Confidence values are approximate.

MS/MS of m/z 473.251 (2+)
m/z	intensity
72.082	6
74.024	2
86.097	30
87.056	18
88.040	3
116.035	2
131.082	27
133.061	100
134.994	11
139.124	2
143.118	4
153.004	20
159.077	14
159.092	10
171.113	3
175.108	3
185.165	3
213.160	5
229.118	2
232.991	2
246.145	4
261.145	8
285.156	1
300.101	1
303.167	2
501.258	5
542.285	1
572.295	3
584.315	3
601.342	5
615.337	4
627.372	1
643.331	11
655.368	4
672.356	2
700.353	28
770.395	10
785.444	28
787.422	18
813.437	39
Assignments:
y1: 133.061
y2: 246.145
y5: 601.342
y6: 787.422
b2: 159.077
b5: 572.295
b6: 700.353
b7: 813.437
y1-NH3: 116.035
y2-NH3: 229.118
y5-NH3: 584.315
y6-NH3: 770.395
a2: 131.082
a6: 672.356
a7: 785.444
internal WARQ: 542.285
immonium L/I: 86.097
immonium N: 87.056
immonium W: 159.092
Likeliest peptide: SAWARQLN 0.98
Mods: none
Cleavages seen: 5 of 7
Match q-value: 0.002
From protein: Ribonuclease H2 subunit B (GEV33_006928, A0A8J6HJN8)
Organism: Tenebrio molitor
Order taken from the database: S1-A2, A4-R5

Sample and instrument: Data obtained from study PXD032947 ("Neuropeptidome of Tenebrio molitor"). Derived from Tenebrio molitor. Was there a digestion step? No, the peptides were measured without protease treatment. Measured on Q Exactive.